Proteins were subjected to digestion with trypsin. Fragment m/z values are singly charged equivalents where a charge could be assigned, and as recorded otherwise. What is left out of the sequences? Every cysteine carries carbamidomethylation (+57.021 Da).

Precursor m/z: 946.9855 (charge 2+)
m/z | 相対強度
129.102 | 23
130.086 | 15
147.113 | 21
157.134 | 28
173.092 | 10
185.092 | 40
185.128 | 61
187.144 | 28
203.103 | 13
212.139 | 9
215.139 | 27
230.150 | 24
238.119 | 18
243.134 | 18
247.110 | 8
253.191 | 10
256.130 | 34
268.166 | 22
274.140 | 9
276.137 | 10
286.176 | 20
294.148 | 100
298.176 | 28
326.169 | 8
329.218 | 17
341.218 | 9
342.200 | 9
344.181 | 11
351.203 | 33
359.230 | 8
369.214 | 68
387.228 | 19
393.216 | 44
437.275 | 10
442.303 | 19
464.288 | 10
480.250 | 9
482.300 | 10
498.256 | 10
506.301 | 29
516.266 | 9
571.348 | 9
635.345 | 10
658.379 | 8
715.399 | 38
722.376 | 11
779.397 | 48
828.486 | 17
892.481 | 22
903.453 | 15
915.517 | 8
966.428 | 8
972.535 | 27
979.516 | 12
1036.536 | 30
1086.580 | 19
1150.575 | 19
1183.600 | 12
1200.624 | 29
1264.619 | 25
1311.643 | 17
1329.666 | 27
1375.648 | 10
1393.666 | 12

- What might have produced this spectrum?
  IATTLENNGSLGSELVM(+15.99)K
Confidence: 99%
Close rivals: none in contention

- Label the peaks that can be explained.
  294.148 -> y2; 369.214 -> b4-H2O; 185.128 -> b2; 779.397 -> y7; 393.216 -> y3; 185.092 -> internal TT-H2O; 715.399 -> y7-CH4SO; 256.130 -> internal ATT-H2O; 1036.536 -> y10; 1200.624 -> y12-CH4SO; 506.301 -> y4; 157.134 -> a2; 187.144 -> internal TL-CO; 1329.666 -> y13-CH4SO; 972.535 -> y10-CH4SO; 215.139 -> internal TL; 1264.619 -> y12; 230.150 -> y2-CH4SO; 129.102 -> y1-H2O; 268.166 -> b3-H2O; 892.481 -> y8; 147.113 -> y1; 286.176 -> b3; 442.303 -> y4-CH4SO; 387.228 -> b4; 1086.580 -> y11-CH4SO; 1150.575 -> y11; 243.134 -> internal LE; 329.218 -> y3-CH4SO; 828.486 -> y8-CH4SO; 130.086 -> y1-NH3; 203.103 -> internal TT; 1393.666 -> y13; 979.516 -> y9; 344.181 -> internal TLE; 722.376 -> y6; 635.345 -> y5; 482.300 -> b5-H2O; 276.137 -> y2-H2O; 1375.648 -> y13-H2O; 173.092 -> internal AT; 274.140 -> internal ATT; 342.200 -> internal ELV; 571.348 -> y5-CH4SO; 658.379 -> y6-CH4SO; 915.517 -> y9-CH4SO; 326.169 -> internal TLE-H2O; 247.110 -> internal VM(+15.99); 359.230 -> a4